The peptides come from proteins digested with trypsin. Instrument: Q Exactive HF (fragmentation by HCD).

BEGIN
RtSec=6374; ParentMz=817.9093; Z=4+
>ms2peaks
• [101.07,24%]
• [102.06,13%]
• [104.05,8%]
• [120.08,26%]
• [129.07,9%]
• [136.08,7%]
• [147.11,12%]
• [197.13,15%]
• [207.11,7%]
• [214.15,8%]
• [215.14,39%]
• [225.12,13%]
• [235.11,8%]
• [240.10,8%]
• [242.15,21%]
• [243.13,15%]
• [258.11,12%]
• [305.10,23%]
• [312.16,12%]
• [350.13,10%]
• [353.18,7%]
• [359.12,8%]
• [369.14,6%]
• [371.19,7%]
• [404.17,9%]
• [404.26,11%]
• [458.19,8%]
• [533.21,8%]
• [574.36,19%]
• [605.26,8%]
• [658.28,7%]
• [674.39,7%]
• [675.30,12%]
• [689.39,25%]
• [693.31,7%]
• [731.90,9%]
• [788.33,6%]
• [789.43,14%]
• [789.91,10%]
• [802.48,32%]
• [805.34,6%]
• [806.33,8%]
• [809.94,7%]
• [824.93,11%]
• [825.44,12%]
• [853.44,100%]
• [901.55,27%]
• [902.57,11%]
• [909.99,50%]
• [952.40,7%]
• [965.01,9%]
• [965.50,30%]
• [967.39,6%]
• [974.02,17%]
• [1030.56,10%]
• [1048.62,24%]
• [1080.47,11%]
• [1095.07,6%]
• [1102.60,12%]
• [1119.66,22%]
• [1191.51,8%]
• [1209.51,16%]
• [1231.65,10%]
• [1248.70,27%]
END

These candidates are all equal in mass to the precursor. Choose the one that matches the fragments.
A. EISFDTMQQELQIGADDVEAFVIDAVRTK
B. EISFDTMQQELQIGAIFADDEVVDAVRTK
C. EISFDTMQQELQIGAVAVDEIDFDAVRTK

A, peptide EISFDTMQQELQIGADDVEAFVIDAVRTK.

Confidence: secure
Matched peaks: 853.44 is y16++, 909.99 is y17++, 215.14 is a2, 802.48 is y7, 965.50 is y18-NH3++, 901.55 is y8, 1248.70 is y11, 120.08 is immonium F, 689.39 is y6, 1048.62 is y9, 101.07 is immonium Q, 1119.66 is y10, 242.15 is internal LQ, 574.36 is y5, 974.02 is y18++, 1209.51 is b10, 243.13 is b2, 102.06 is a1, 225.12 is b2-H2O, 675.30 is b6-H2O, 147.11 is y1, 312.16 is b3-H2O, 258.11 is internal QE, 404.26 is y3, 824.93 is y15++, 1080.47 is b9, 1030.56 is y19++, 350.13 is internal SFD, 731.90 is y13++, 965.01 is y18-H2O++, 129.07 is internal GA, 104.05 is immonium M, 1191.51 is b10-H2O, 359.12 is internal GADD, 214.15 is internal LQ-CO, 806.33 is b7-H2O, 235.11 is internal SF, 240.10 is internal QE-H2O, 353.18 is internal QEL-H2O, 371.19 is internal QEL, 674.39 is y12++, 693.31 is b6, 207.11 is internal SF-CO, 1095.07 is y20++